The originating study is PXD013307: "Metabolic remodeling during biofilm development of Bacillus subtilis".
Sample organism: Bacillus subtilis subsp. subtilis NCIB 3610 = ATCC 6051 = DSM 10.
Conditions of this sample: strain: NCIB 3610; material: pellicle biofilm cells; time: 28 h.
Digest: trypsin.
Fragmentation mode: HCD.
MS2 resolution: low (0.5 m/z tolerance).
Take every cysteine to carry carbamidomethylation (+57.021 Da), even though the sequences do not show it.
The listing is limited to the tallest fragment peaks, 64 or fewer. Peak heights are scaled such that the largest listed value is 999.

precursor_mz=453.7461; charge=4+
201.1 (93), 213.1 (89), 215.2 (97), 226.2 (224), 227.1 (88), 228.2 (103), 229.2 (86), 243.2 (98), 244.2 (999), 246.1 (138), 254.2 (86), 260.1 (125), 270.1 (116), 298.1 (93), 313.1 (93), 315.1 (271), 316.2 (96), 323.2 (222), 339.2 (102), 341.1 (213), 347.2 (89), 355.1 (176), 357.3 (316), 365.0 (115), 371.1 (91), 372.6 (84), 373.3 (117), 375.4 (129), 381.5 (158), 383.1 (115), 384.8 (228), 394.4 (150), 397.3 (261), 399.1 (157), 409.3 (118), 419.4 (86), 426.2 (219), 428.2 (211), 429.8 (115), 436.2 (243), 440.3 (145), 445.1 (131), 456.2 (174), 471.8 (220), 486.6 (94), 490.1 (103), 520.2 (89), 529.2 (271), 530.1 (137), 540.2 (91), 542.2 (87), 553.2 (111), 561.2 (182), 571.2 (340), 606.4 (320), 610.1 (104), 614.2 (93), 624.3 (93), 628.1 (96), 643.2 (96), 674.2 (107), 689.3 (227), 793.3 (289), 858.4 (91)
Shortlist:
1) DQALITLDSSGTGLHKR | very strong, 99%
Molecular formula: C76H130N24O27
Calculated monoisotopic mass: 1810.9537 Da
Precursor error: +0.9 ppm
Explained intensity: 23%
Bonds covered: 6 of 16
Protein match: Putative RNA methyltransferase YpsC (ypsC, P50840)
Protein's organism: Bacillus subtilis
Precursor neutral mass: 1810.955 Da
Peak annotations:
b2 244.2
b3-NH3 298.1
b3 315.1
b4 or y8^2 428.2
y3 440.3
y9^2 471.8
y10^2 529.2
y4 553.2
b6-H2O 624.3